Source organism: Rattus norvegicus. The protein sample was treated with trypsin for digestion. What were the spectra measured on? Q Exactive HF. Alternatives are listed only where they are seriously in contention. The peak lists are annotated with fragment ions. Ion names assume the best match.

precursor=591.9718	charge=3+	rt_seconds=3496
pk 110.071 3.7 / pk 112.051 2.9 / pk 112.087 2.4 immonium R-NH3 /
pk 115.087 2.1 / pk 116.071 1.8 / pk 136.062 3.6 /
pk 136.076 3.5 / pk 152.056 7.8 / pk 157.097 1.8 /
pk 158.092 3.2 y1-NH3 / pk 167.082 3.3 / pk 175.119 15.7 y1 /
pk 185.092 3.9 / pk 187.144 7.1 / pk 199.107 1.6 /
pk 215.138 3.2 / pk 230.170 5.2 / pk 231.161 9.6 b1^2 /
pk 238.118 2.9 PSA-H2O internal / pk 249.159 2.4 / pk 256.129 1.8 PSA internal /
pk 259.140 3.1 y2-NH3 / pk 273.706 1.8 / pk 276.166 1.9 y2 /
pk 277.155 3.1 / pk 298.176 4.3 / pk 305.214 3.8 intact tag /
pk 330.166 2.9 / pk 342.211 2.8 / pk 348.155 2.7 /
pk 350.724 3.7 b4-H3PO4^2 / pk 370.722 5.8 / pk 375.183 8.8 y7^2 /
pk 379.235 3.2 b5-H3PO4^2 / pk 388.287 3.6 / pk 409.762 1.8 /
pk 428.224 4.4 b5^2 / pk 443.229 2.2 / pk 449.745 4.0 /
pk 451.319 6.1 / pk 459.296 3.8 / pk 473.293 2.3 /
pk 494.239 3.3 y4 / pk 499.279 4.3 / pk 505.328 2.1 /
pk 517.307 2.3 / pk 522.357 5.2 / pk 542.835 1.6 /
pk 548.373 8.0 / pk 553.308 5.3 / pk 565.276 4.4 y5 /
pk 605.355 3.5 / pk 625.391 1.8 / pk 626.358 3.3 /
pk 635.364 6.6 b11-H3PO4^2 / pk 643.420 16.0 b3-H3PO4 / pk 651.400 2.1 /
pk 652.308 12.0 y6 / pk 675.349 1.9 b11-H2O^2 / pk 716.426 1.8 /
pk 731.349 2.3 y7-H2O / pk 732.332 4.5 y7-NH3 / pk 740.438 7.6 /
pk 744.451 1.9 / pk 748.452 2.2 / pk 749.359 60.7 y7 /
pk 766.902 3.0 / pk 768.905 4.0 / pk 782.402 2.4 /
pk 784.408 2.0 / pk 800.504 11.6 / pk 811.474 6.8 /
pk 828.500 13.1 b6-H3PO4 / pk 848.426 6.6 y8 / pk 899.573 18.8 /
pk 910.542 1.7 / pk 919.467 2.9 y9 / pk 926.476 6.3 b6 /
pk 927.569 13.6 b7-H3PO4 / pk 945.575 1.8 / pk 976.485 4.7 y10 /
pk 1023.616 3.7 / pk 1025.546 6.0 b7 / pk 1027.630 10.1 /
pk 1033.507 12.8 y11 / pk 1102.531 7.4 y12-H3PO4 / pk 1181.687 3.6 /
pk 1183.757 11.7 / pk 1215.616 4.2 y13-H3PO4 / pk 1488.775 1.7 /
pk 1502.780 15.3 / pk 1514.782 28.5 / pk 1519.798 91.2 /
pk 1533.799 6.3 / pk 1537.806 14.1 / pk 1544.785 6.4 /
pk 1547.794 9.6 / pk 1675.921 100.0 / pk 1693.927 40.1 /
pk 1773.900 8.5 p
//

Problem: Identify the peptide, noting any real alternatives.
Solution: [+304.2071]-RLS[+79.9663]GGAVPSASMTR (very high, 99%)

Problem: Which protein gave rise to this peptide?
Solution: Protein NDRG4 (Ndrg4, Q9Z2L9), residues 296 to 309.

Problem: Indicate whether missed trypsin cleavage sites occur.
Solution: The missed-cleavage count is 1, with no cut after R1.